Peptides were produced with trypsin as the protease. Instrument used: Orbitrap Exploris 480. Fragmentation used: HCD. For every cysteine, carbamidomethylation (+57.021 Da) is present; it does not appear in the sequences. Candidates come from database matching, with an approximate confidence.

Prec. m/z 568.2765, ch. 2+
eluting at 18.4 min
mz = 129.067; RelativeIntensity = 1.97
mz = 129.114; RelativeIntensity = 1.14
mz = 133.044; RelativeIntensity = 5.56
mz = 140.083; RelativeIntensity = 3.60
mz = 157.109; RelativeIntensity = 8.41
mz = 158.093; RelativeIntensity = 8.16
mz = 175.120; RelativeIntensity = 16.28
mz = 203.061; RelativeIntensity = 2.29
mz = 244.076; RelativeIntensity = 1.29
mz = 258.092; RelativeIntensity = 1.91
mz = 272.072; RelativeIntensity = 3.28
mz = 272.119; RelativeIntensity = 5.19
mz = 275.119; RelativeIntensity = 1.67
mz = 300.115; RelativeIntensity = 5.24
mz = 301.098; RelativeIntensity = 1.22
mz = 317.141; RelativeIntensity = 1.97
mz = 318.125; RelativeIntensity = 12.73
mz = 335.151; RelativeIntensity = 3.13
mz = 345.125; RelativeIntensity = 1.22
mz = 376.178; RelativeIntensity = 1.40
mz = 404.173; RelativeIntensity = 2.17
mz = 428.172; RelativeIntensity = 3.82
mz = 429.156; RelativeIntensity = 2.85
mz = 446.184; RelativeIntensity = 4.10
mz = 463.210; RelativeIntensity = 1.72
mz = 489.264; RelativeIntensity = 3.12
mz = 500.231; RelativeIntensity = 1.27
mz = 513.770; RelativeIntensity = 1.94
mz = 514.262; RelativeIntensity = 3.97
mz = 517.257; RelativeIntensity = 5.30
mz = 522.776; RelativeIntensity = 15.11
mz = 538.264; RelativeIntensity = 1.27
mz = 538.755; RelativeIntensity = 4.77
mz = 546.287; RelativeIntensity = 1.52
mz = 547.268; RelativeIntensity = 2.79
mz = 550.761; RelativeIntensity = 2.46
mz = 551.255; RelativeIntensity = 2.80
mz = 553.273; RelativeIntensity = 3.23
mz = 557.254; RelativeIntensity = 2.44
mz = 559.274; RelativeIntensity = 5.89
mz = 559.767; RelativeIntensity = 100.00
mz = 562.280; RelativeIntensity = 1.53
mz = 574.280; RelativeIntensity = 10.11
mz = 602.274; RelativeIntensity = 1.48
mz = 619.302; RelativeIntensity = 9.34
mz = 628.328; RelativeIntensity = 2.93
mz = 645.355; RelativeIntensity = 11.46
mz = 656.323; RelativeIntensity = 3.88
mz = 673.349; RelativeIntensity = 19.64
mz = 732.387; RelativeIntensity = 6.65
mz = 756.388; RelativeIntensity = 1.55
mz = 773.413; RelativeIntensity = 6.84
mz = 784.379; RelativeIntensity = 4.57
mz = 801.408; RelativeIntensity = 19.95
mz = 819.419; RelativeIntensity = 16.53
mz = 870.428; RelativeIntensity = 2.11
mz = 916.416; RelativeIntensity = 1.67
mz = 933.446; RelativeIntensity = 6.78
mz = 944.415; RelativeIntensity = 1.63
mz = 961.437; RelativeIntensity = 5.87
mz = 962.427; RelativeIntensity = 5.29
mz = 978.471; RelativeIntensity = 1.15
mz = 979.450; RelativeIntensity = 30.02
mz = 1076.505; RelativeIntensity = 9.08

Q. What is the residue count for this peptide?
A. Number of residues: 9.

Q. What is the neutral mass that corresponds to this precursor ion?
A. 1134.538 Da [(m/z − 1.00728) × 2].

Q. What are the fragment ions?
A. y1 at 175.120, y2 at 335.151, y3 at 463.210, y4 at 562.280, y5 at 619.302, y6 at 732.387, y7 at 819.419, y8 at 979.450, b2 at 317.141, b3 at 404.173, b4 at 517.257, b5 at 574.280, b6 at 673.349, b7 at 801.408, b8 at 961.437, y1-H2O at 157.109, y1-NH3 at 158.093, y2-NH3 at 318.125, y3-NH3 at 446.184, y5-NH3 at 602.274, y8-NH3 at 962.427, b2-NH3 at 300.115, b4-NH3 at 500.231, b5-NH3 at 557.254, b6-NH3 at 656.323, b7-NH3 at 784.379, b8-NH3 at 944.415, a1 at 129.114, a3 at 376.178, a4 at 489.264, a5 at 546.287, a6 at 645.355, a7 at 773.413, a8 at 933.446, precursor-H2O²⁺ at 559.274, precursor-NH3²⁺ at 559.767, imm. C(cam) at 133.044

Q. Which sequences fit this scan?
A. RCSIGVQCR - confident, 99%

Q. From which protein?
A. Uncharacterized protein LOC113496134 (LOC113496134, A0A7E5VRY9), residues 326 to 334.

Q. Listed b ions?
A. b2, b3, b4, b5, b6, b7 and b8.

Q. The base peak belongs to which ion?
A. The peak at m/z 559.767 belongs to precursor-NH3²⁺, i.e. the whole peptide after loss of ammonia.